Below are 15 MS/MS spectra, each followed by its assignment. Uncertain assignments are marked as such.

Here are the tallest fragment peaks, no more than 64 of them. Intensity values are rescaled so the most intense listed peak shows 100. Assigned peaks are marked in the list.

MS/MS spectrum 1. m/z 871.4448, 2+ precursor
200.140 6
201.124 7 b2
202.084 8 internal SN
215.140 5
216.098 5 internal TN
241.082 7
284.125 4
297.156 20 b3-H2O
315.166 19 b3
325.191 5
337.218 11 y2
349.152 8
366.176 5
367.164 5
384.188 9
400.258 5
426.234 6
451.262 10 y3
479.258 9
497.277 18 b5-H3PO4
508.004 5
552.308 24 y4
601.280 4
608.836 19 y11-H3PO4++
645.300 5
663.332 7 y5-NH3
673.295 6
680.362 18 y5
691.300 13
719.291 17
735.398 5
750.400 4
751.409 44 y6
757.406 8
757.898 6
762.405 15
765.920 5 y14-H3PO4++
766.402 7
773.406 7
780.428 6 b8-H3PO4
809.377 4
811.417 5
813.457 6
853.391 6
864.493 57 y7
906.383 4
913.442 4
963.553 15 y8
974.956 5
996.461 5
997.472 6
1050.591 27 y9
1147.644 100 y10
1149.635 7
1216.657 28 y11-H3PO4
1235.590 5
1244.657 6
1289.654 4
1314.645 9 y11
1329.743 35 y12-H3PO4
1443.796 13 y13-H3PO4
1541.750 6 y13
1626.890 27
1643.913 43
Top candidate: LSNLS(+79.97)PSVIAQTNWK(+4.03) - firm, 99%
Matched intensity: 62%
Species: Homo sapiens
Measured neutral mass: 1740.875 Da
Order not fixed by the main ion series: L1-S2, W14-K15

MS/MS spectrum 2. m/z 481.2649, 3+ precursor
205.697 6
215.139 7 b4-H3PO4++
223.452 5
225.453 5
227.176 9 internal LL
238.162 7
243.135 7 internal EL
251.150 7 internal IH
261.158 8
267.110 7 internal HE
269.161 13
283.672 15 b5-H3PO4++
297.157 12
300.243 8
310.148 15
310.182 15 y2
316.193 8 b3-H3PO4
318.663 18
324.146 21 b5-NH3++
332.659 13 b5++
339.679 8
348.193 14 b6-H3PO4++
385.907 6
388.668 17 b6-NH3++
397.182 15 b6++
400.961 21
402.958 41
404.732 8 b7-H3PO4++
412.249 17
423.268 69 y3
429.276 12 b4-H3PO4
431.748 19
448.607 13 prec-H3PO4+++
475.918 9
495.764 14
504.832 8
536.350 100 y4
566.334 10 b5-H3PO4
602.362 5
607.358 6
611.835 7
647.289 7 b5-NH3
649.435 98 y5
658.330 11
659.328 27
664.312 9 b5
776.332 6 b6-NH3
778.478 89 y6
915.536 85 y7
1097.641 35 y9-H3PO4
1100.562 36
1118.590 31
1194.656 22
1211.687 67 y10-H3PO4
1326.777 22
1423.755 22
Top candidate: K(+4.03)NS(+79.97)IHELLLER(+6.02) - firm, 98%
Matched intensity: 64%
Species: Homo sapiens
Measured neutral mass: 1440.773 Da
Order not fixed by the main ion series: K1-I4, E10-R11

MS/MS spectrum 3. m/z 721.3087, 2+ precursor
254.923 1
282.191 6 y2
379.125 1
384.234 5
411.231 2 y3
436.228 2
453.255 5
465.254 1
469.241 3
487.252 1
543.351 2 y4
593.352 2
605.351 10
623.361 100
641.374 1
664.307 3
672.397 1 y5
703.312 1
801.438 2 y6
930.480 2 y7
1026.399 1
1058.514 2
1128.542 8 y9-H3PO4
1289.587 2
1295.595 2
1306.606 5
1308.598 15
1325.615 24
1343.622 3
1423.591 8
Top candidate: QSS(+79.97)EEEEK(+4.03)ETR(+6.02) - tentative, 60%; QS(+79.97)SEEEEK(+4.03)ETR(+6.02) - speculative, 30%
Species: Homo sapiens
Measured neutral mass: 1440.603 Da

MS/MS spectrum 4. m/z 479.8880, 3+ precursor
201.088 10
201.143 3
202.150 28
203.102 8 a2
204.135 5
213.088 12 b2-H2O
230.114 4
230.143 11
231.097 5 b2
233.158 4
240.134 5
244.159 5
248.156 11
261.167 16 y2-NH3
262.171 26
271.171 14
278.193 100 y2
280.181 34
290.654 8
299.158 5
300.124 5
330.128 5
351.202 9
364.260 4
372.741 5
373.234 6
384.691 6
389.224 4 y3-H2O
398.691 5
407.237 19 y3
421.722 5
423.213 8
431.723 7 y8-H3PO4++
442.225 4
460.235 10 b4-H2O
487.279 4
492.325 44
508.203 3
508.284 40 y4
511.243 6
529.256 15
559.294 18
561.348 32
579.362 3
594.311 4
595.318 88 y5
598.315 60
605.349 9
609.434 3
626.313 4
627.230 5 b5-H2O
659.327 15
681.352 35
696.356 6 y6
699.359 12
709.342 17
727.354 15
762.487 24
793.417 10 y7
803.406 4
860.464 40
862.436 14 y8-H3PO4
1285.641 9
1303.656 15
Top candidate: ETDK(+4.03)S(+79.97)PTSTEPR(+6.02) - firm, 99%
Matched intensity: 36%
Species: Homo sapiens
Measured neutral mass: 1436.642 Da
Order not fixed by the main ion series: E1-T2, D3-S5, P11-R12

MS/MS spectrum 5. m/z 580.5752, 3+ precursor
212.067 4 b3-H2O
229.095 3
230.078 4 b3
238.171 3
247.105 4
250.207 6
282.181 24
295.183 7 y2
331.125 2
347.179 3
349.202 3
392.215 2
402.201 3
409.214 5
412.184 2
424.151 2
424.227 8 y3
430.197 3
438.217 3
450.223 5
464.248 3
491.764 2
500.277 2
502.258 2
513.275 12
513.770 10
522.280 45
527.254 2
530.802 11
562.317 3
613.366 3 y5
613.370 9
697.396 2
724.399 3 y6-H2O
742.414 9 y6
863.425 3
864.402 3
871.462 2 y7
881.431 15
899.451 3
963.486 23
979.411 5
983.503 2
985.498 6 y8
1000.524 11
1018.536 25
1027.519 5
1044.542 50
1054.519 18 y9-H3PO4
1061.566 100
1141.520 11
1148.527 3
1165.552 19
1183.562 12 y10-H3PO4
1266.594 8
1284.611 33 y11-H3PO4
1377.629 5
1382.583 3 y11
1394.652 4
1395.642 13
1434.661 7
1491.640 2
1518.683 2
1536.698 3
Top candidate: DGGQTES(+79.97)NEEGK(+4.03)ENR(+6.02) - good, 90%; DGGQT(+79.97)ESNEEGK(+4.03)ENR(+6.02) - speculative, 10%
Matched intensity: 18%
Species: Homo sapiens
Measured neutral mass: 1738.704 Da
Order not fixed by the main ion series: D1-G3, T5-S7, G11-K12, N14-R15

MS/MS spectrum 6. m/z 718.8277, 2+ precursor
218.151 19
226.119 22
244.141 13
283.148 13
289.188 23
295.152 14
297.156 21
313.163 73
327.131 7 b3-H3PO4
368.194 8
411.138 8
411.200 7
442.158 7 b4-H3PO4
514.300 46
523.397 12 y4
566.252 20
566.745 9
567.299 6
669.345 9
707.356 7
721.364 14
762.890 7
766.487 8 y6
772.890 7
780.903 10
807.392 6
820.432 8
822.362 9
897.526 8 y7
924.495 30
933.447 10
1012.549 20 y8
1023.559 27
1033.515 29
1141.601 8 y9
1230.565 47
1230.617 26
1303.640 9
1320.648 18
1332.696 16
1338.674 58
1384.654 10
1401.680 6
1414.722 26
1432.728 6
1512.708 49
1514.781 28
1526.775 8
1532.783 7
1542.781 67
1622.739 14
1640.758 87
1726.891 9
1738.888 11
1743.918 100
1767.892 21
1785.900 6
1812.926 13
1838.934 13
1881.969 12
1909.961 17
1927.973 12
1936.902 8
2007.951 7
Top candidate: S(+79.97)QEDMNEPLK(+4.03)R(+6.02) - good, 90%
Matched intensity: 5%
Species: Homo sapiens
Measured neutral mass: 1435.641 Da
Order not fixed by the main ion series: S1-Q2, N6-E7, P8-R11

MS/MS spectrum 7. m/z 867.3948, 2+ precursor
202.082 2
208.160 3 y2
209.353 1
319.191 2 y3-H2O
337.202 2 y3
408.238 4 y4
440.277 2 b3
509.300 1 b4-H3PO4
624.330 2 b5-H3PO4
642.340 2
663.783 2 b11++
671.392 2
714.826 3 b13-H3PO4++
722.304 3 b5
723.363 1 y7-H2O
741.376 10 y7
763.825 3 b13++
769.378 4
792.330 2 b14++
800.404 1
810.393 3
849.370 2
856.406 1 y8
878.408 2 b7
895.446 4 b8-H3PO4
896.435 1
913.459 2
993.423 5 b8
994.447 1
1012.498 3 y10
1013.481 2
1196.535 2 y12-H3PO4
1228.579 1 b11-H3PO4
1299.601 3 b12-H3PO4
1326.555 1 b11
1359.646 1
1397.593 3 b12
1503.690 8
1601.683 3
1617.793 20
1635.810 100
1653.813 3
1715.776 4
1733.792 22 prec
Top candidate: R(+6.02)R(+6.02)DS(+79.97)DGVDGFEAEGK(+4.03) - firm, 99%
Matched intensity: 35%
Species: Homo sapiens
Measured neutral mass: 1732.775 Da
Order not fixed by the main ion series: R1-D3, S4-D5, G6-V7, G9-E11

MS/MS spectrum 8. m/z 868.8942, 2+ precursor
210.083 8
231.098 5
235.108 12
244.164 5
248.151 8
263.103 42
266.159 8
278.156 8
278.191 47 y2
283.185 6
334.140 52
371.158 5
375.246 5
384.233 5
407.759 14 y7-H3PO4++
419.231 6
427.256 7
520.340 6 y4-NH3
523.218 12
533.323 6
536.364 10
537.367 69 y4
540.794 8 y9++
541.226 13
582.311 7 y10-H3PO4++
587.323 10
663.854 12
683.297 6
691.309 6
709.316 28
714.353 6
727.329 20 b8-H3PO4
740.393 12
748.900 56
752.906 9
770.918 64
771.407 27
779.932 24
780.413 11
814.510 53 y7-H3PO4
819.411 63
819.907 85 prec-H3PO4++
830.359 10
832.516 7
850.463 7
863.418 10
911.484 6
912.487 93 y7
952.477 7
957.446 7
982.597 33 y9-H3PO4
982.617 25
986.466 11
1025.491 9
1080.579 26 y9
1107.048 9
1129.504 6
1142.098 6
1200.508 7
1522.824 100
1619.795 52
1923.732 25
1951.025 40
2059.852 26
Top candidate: ASESTT(+79.97)PAPPT(+79.97)PR(+6.02)PR(+6.02) - tentative, 50%; AS(+79.97)ESTTPAPPT(+79.97)PR(+6.02)PR(+6.02) - speculative, 20%; ASES(+79.97)TTPAPPT(+79.97)PR(+6.02)PR(+6.02) - speculative, 5%
Measured neutral mass: 1735.774 Da

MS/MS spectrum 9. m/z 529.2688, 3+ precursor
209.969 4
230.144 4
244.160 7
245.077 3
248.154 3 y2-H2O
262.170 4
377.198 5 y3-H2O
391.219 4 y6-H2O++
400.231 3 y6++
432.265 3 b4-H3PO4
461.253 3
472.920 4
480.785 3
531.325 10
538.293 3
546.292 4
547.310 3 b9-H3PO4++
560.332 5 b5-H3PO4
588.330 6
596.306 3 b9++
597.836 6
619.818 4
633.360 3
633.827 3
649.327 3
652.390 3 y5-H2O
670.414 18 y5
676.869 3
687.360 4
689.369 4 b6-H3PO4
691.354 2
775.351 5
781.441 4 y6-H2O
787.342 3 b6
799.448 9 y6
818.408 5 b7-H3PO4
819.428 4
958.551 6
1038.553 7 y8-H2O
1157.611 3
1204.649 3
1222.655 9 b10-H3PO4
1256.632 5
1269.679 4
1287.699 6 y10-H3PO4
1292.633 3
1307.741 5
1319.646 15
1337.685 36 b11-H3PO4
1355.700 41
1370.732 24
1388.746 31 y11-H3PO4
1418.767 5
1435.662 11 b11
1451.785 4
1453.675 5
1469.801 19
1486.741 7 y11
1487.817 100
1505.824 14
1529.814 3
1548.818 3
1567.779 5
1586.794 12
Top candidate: VTR(+6.02)S(+79.97)QEELR(+6.02)EDK(+4.03) - fair, 80%; VT(+79.97)R(+6.02)SQEELR(+6.02)EDK(+4.03) - speculative, 20%
Species: Homo sapiens
Measured neutral mass: 1584.785 Da

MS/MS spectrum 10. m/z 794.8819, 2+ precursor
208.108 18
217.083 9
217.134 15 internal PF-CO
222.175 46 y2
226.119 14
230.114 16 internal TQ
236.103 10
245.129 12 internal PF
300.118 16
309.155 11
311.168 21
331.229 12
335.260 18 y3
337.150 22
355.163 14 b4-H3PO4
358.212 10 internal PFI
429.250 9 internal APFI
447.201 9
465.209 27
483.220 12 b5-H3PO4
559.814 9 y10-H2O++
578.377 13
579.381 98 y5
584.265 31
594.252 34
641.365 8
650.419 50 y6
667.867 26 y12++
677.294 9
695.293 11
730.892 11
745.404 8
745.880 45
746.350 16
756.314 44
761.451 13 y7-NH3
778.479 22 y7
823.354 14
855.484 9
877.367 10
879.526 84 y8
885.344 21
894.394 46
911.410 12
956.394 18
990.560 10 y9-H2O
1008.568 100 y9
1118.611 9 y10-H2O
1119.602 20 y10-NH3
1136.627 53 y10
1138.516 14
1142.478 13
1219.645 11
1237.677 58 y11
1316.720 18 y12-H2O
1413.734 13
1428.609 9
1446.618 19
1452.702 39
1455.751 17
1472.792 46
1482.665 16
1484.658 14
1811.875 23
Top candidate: SS(+79.97)PTQETQAPFIAK(+4.03) - good, 85%; S(+79.97)SPTQETQAPFIAK(+4.03) - speculative, 15%
Matched intensity: 49%
Species: Homo sapiens
Measured neutral mass: 1587.749 Da
Order not fixed by the main ion series: S1-S2, P10-F11, A13-K14

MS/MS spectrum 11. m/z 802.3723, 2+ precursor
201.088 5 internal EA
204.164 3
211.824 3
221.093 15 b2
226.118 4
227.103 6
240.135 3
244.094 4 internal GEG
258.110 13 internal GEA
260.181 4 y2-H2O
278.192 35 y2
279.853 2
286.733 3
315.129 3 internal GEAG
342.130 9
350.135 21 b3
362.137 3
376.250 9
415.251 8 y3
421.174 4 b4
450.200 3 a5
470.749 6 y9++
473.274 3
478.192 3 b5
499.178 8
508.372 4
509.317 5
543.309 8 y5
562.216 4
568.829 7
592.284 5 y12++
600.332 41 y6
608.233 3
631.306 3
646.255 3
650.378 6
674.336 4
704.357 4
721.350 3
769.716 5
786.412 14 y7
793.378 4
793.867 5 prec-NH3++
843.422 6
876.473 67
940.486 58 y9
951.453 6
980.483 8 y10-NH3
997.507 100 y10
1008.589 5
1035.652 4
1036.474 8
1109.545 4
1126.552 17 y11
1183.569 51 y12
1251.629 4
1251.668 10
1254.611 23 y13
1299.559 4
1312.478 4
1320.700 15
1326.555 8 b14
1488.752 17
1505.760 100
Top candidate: YGEAGEGPGWGGAHPR(+6.02) - firm, 99%
Matched intensity: 56%
Species: Homo sapiens
Measured neutral mass: 1602.730 Da
Order not fixed by the main ion series: Y1-G2, P8-G9, G12-A13, P15-R16

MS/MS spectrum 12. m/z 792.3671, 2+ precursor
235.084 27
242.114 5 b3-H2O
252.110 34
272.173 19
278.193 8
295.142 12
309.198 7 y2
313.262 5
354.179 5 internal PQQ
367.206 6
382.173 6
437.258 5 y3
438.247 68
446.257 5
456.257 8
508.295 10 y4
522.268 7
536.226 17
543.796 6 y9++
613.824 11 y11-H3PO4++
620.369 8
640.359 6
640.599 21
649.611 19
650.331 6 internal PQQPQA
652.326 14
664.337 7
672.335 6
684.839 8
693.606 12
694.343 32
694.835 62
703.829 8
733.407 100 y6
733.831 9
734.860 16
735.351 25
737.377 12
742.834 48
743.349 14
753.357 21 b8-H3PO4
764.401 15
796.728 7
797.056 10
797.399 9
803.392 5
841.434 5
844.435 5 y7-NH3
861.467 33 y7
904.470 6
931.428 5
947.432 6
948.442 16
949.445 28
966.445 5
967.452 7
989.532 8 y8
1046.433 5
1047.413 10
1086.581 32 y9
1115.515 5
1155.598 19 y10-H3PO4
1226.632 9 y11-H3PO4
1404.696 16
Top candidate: SATAS(+79.97)PQQPQAQQR(+6.02) - firm, 99%
Matched intensity: 28%
Measured neutral mass: 1582.720 Da
Order not fixed by the main ion series: S1-S5, P9-Q10, Q13-R14

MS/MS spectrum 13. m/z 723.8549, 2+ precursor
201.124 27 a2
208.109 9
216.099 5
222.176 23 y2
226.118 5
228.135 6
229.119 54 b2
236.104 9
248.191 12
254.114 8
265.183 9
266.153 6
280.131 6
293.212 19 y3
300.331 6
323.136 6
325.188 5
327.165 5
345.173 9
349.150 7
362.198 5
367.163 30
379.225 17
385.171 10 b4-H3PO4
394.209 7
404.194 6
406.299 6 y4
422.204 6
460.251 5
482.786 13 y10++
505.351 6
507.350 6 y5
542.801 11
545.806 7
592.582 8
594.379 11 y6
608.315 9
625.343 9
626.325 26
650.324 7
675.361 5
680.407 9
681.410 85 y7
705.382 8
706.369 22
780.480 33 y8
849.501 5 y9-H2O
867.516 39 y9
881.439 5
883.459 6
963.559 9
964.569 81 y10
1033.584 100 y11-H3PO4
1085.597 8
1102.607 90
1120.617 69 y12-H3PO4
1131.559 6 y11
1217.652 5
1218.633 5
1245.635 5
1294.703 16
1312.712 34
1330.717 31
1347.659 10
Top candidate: LDSS(+79.97)PSVSSTLAAK(+4.03) - good, 95%
Matched intensity: 52%
Species: Homo sapiens
Measured neutral mass: 1445.695 Da
Order not fixed by the main ion series: L1-D2, A13-K14

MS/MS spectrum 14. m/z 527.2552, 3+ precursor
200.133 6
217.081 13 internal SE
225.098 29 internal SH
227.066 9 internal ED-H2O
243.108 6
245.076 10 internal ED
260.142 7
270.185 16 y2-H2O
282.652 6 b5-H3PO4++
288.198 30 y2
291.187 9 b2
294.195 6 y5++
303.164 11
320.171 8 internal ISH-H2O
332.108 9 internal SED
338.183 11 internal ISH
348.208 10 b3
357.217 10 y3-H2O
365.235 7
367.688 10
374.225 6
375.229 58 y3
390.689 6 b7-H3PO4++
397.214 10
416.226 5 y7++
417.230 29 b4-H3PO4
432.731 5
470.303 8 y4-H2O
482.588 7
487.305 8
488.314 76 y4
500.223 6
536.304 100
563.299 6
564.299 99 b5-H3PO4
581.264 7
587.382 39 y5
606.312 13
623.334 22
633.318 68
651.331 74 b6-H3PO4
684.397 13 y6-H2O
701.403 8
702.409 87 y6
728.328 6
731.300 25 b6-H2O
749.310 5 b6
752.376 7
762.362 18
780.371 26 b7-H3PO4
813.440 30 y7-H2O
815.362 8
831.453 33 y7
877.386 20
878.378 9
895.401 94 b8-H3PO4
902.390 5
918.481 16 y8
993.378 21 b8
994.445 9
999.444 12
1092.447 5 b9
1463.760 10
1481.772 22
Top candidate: R(+6.02)QGS(+79.97)FSEDVISHK(+4.03) - firm, 99%
Matched intensity: 68%
Species: Homo sapiens
Measured neutral mass: 1578.744 Da
Order not fixed by the main ion series: R1-Q2, S4-F5, H12-K13

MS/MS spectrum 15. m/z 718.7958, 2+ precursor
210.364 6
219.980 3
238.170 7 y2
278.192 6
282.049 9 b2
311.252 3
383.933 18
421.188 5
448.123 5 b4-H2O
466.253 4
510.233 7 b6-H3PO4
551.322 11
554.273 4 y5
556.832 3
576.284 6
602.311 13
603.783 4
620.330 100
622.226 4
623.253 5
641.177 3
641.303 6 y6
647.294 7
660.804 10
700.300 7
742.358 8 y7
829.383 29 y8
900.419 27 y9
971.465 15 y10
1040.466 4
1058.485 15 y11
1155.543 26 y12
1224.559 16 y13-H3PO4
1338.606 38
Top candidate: NS(+79.97)PSAASTSSNDSK(+4.03) - firm, 99%
Matched intensity: 40%
Species: Homo sapiens
Measured neutral mass: 1435.577 Da
Order not fixed by the main ion series: N1-S2, S10-D12, S13-K14

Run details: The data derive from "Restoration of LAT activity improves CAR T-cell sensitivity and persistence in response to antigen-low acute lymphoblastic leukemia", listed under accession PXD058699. Material from Homo sapiens was analysed. Protein cleavage by trypsin. Source instrument: Q Exactive HF-X. Charge deconvolution was applied to those fragments whose charge was readable.